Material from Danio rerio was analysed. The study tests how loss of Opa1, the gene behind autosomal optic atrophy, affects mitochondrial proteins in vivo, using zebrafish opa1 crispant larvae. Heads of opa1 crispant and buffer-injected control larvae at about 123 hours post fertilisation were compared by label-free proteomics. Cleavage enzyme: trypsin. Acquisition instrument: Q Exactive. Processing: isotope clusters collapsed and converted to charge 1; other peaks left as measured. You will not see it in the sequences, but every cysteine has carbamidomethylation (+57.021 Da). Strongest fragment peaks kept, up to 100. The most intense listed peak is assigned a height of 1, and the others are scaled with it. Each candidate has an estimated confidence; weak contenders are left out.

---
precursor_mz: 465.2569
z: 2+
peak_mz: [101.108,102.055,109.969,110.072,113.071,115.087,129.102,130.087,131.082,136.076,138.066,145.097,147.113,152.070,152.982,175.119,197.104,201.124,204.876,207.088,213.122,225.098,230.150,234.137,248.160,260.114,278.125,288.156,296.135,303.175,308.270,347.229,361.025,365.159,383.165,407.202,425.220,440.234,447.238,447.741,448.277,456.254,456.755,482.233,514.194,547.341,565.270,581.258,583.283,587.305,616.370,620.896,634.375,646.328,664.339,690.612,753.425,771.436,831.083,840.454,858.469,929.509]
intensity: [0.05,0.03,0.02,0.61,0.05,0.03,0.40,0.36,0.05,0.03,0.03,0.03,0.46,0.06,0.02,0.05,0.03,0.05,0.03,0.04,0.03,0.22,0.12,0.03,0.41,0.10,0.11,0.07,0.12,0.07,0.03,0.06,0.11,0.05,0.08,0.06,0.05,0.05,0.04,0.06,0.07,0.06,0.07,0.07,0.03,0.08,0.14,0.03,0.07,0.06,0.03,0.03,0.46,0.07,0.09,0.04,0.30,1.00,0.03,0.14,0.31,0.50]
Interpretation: ASHSVTVTK, very high
Mods: none
Chemical formula: C39H68N12O14
Error: +1.6 ppm
Intensity explained: 83%
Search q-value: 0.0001
Precursor neutral mass: 928.499 Da
Residues whose order the peaks leave open: none
Fragment annotation: 147.11 y1 +K, 248.16 y2 +T, 347.23 y3 +V, 448.28 y4 +T, 547.34 y5 +V, 634.38 y6 +S, 771.44 y7 +H, 858.47 y8 +S, 296.14 b3 +ASH, 383.17 b4 +S, 482.23 b5 +V, 583.28 b6 +T, 129.10 y1-H2O, 130.09 y1-NH3, 230.15 y2-H2O, 616.37 y6-H2O, 753.43 y7-H2O, 840.45 y8-H2O, 278.13 b3-H2O, 365.16 b4-H2O, 565.27 b6-H2O, 664.34 b7-H2O, 131.08 a2, 456.25 precursor-H2O(2+), 929.51 precursor, 197.10 internal SH-CO, 201.12 internal VT, 207.09 internal SH-H2O, 225.10 internal SH, 288.16 internal SVT, 101.11 Imm-K, 110.07 Imm-H